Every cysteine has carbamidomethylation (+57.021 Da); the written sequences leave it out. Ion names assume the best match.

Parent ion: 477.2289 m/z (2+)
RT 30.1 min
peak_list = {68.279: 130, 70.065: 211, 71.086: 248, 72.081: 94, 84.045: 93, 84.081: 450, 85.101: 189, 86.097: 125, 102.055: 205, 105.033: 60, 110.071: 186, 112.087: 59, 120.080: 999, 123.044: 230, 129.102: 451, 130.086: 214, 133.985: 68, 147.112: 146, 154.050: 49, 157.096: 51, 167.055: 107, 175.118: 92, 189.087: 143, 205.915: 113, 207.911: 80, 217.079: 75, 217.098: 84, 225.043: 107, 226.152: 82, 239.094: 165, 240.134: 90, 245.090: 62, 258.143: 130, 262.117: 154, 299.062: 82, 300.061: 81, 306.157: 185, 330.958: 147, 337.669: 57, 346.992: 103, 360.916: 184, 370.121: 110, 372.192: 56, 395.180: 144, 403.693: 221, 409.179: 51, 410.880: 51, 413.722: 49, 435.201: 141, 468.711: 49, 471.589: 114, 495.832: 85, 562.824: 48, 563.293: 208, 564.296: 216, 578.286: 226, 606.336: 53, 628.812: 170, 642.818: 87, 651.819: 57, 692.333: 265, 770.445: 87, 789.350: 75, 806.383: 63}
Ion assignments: 120.08 [imm. F] | 84.08 [imm. K-NH3] | 692.33 [y5] | 403.69 [y6(2+)] | 563.29 [y4] | 102.06 [imm. E] | 306.16 [y2] | 262.12 [b2] | 395.18 [y6-NH3(2+)] | 435.20 [y3] | 84.05 [imm. E-H2O] | 175.12 [y1] | 789.35 [y6-NH3] | 806.38 [y6] | 245.09 [b2-NH3] | 112.09 [imm. R-NH3] | 337.67 [y5-H2O(2+)] | 468.71 [precursor-NH3(2+)]
Potential peptides:
1) FNEKEMR - 99%
Mods: none; Formula: C40H64N12O13S; Intensity explained: 38%; Cleavages seen: 6 of 6; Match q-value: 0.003; Protein: 1-acyl-sn-glycerol-3-phosphate acyltransferase epsilon (AGPAT5, Q9NUQ2); Position in protein: 147-153; Measured neutral mass: 952.443 Da; Order not shown by the fragments: none

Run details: Organisms in this study: Homo sapiens and Mus musculus. Enzyme used for proteolysis: trypsin. What were the spectra measured on? Q Exactive.